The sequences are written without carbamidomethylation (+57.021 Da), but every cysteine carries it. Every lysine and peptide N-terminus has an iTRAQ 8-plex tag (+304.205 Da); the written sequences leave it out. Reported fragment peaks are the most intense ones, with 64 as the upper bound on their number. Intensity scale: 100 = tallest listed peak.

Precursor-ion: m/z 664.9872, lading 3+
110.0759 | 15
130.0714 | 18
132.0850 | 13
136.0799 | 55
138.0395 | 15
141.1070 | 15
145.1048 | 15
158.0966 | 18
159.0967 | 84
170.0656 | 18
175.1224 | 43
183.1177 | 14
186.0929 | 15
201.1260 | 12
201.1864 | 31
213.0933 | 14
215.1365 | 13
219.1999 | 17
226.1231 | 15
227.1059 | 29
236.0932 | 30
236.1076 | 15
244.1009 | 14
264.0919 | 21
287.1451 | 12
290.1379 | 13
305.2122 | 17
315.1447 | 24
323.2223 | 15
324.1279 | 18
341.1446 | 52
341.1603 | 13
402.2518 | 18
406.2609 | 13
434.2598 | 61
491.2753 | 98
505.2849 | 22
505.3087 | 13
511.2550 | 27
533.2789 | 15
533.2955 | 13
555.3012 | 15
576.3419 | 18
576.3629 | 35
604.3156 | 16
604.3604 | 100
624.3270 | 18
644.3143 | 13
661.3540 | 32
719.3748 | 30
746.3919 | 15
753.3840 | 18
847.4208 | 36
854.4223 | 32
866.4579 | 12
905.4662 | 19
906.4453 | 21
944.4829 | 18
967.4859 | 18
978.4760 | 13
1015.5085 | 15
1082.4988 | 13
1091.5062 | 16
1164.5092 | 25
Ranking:
1. EGIPQDAMWQMNLR | near certain, 99%
PTMs: only the fixed ones
Calculated mass: 1991.9864 Da
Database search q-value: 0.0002
Species: Arachis hypogaea
Observed mass: 1991.940 Da
Order not fixed by the main ion series: P4-Q5, N12-L13
Annotated peaks:
110.0759 | 15 = ?
130.0714 | 18 = ?
132.0850 | 13 = ?
136.0799 | 55 = ?
138.0395 | 15 = ?
141.1070 | 15 = ?
145.1048 | 15 = ?
158.0966 | 18 = ?
159.0967 | 84 = ?
170.0656 | 18 = ?
175.1224 | 43 = y1
183.1177 | 14 = ?
186.0929 | 15 = ?
201.1260 | 12 = ?
201.1864 | 31 = ?
213.0933 | 14 = ?
215.1365 | 13 = ?
219.1999 | 17 = ?
226.1231 | 15 = ?
227.1059 | 29 = ?
236.0932 | 30 = ?
236.1076 | 15 = ?
244.1009 | 14 = ?
264.0919 | 21 = ?
287.1451 | 12 = ?
290.1379 | 13 = ?
305.2122 | 17 = tag ion
315.1447 | 24 = ?
323.2223 | 15 = ?
324.1279 | 18 = ?
341.1446 | 52 = int. PQD
341.1603 | 13 = ?
402.2518 | 18 = y3
406.2609 | 13 = a1
434.2598 | 61 = b1
491.2753 | 98 = b2
505.2849 | 22 = ?
505.3087 | 13 = ?
511.2550 | 27 = ?
533.2789 | 15 = y4
533.2955 | 13 = ?
555.3012 | 15 = ?
576.3419 | 18 = ?
576.3629 | 35 = a3
604.3156 | 16 = ?
604.3604 | 100 = b3
624.3270 | 18 = ?
644.3143 | 13 = y5-17
661.3540 | 32 = y5
719.3748 | 30 = ?
746.3919 | 15 = ?
753.3840 | 18 = ?
847.4208 | 36 = y6
854.4223 | 32 = ?
866.4579 | 12 = ?
905.4662 | 19 = ?
906.4453 | 21 = ?
944.4829 | 18 = b6
967.4859 | 18 = ?
978.4760 | 13 = y7
1015.5085 | 15 = ?
1082.4988 | 13 = ?
1091.5062 | 16 = ?
1164.5092 | 25 = y9

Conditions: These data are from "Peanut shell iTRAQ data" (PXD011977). The sample originates from Arachis hypogaea. Sample conditions: run type: fraction series; material: shell; extract: high-pH reversed-phase peptide fraction; itraq channels: mixed treatment conditions. Protease for the digest: trypsin. These spectra were measured on TripleTOF 5600.